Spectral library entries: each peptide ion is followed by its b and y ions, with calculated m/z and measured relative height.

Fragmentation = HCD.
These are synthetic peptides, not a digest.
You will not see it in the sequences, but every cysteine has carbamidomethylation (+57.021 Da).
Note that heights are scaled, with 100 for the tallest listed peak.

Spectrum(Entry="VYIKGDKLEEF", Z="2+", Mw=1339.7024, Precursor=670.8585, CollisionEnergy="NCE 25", x=[166.086, 263.139, 295.129, 376.223, 523.798, 539.793, 621.324, 665.350, 676.366, 837.399, 965.494, 1046.588, 1078.578], h=[42, 100, 14, 19, 10, 52, 30, 13, 13, 63, 50, 37, 34], label=["y1", "b2", "y2", "b3", "b9^2+", "y9^2+", "y10^2+", "y5", "b6", "y7", "y8", "b9", "y9"])

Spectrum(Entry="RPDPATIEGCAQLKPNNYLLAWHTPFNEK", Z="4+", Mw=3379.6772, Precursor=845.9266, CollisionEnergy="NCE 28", x=[147.113, 254.161, 276.155, 369.188, 390.198, 436.717, 440.730, 529.756, 537.267, 537.278, 565.275, 584.774, 621.644, 621.817, 634.320, 638.326, 648.804, 675.999, 705.346, 713.693, 735.367, 738.388, 751.410, 762.067, 769.393, 815.411, 834.418, 872.426, 874.941, 880.452, 882.780, 916.462, 922.460, 931.963, 937.474, 986.507, 1004.839, 1013.494, 1043.049, 1058.505, 1070.036, 1129.542, 1162.097, 1168.542, 1242.627, 1296.600, 1409.684], h=[18, 15, 6, 100, 8, 32, 14, 21, 8, 8, 27, 7, 9, 13, 60, 11, 22, 29, 15, 14, 52, 6, 28, 8, 15, 8, 20, 50, 10, 20, 10, 25, 71, 37, 15, 24, 33, 34, 10, 32, 30, 23, 18, 9, 19, 15, 14], label=["y1", "b2", "y2", "b3", "y3", "y7^2+", "b8^2+", "y8^2+", "y4", "b5", "y9^2+", "b11^2+", "b17^3+", "y10^2+", "y5", "b6", "b12^2+", "b18^3+", "b13^2+", "b19^3+", "y6", "y18^3+", "b7", "y19^3+", "b14^2+", "y20^3+", "y21^3+", "y7", "b16^2+", "b8", "b23^3+", "b24^3+", "y15^2+", "b17^2+", "b9", "y16^2+", "y26^3+", "b18^2+", "y17^2+", "y8", "b19^2+", "y9", "b21^2+", "b11", "y10", "b12", "b13"])

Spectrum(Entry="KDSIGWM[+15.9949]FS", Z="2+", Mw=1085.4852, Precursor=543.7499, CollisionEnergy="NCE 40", x=[106.050, 244.129, 253.118, 331.161, 344.177, 400.154, 417.694, 444.245, 501.267, 687.346, 834.381], h=[43, 61, 90, 18, 21, 15, 4, 24, 37, 100, 17], label=["y1", "b2", "y2", "b3", "b6^2+", "y3", "b7^2+", "b4", "b5", "b6", "b7"])

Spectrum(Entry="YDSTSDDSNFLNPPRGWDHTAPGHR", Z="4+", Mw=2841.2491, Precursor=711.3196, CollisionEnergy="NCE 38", x=[175.119, 279.098, 466.252, 537.289, 638.337, 693.842, 725.347, 742.369, 775.396, 799.390, 855.932, 929.466, 1030.004, 1087.517, 1133.524, 1282.587], h=[78, 49, 33, 15, 14, 12, 22, 100, 64, 30, 36, 25, 18, 11, 12, 9], label=["y1", "b2", "y4", "y5", "y6", "y12^2+", "y19^3+", "y13^2+", "y7", "y14^2+", "y15^2+", "y16^2+", "y18^2+", "y19^2+", "y10", "y23^2+"])

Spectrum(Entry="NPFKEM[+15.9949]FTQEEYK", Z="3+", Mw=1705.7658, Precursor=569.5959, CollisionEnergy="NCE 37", x=[147.113, 212.103, 310.176, 439.219, 568.261, 674.808, 696.320, 748.342, 763.344, 797.368, 944.436, 1091.471, 1220.514], h=[63, 6, 100, 21, 41, 16, 50, 15, 4, 52, 18, 6, 6], label=["y1", "b2", "y2", "y3", "y4", "y10^2+", "y5", "y11^2+", "b6", "y6", "y7", "y8", "y9"])